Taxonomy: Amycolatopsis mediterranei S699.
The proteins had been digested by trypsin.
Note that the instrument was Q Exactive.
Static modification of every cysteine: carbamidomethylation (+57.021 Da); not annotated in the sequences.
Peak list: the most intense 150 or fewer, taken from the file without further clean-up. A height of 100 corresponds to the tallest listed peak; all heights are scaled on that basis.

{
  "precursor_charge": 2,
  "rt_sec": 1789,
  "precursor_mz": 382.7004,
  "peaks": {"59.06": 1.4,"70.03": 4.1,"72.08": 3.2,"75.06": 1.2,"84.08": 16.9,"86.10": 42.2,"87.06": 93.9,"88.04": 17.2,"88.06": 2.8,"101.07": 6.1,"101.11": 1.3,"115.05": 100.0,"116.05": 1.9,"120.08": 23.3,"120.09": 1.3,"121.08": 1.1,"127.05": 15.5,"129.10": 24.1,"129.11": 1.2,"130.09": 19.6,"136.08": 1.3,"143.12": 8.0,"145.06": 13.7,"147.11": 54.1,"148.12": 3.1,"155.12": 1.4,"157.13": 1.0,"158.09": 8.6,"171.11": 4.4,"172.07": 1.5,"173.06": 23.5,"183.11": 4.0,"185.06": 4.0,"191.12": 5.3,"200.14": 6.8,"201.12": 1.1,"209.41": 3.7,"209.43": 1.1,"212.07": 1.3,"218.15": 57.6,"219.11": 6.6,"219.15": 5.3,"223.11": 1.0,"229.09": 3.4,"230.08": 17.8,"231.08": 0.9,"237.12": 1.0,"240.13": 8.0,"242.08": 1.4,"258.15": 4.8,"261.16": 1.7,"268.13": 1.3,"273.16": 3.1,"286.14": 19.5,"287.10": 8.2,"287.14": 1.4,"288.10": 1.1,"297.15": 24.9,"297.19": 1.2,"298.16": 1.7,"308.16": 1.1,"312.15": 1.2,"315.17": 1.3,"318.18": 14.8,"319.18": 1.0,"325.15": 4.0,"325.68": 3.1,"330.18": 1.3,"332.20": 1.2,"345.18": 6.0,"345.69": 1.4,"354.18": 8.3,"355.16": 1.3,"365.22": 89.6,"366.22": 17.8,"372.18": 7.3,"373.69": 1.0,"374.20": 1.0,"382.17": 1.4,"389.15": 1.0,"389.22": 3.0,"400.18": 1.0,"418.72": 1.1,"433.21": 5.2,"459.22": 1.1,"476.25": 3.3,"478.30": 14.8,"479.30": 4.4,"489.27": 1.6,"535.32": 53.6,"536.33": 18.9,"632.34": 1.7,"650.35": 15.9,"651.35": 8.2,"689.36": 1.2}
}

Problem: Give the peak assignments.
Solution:
- 147.11: y_1
- 218.15: y_2
- 365.22: y_3
- 478.30: y_4
- 535.32: y_5
- 650.35: y_6
- 325.68: y_6++
- 115.05: b_2
- 230.08: b_3
- 287.10: b_4
- 400.18: b_5
- 129.10: y_1-H2O
- 130.09: y_1-NH3
- 200.14: y_2-H2O
- 201.12: y_2-NH3
- 632.34: y_6-H2O
- 689.36: y_7-H2O
- 345.18: y_7-H2O++
- 212.07: b_3-H2O
- 87.06: a_2
- 372.18: a_5
- 373.69: precursor-H2O++
- 143.12: internal GI-CO
- 145.06: internal GD-CO
- 171.11: internal GI
- 173.06: internal GD
- 191.12: internal FA-CO
- 219.11: internal FA
- 261.16: internal IF
- 286.14: internal DGI
- 318.18: internal GIF
- 332.20: internal IFA
- 389.22: internal GIFA
- 433.21: internal DGIF
- 84.08: imm K-NH3
- 86.10: imm L/I
- 88.04: imm D
- 101.11: imm K
- 120.08: imm F
- 88.06: a_2 13C
- 116.05: b_2 13C
- 121.08: imm F 13C
- 148.12: y_1 13C
- 219.15: y_2 13C
- 231.08: b_3 13C
- 287.14: internal DGI 13C
- 288.10: b_4 13C
- 319.18: internal GIF 13C
- 345.69: y_7-H2O++ 13C
- 366.22: y_3 13C
- 479.30: y_4 13C
- 536.33: y_5 13C
- 651.35: y_6 13C

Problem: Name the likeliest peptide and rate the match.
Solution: GGDGIFAK
Confidence: 99%
Competing matches: none in contention

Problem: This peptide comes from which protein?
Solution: Dipeptide/oligopeptide ABC transporter periplasmic protein (RAM_41245, A0A9R0P5V1), residues 424 to 431.

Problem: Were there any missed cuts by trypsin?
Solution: None.

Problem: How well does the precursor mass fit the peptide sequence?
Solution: The calculated m/z comes out at 382.7005, for an error of -0.3 ppm.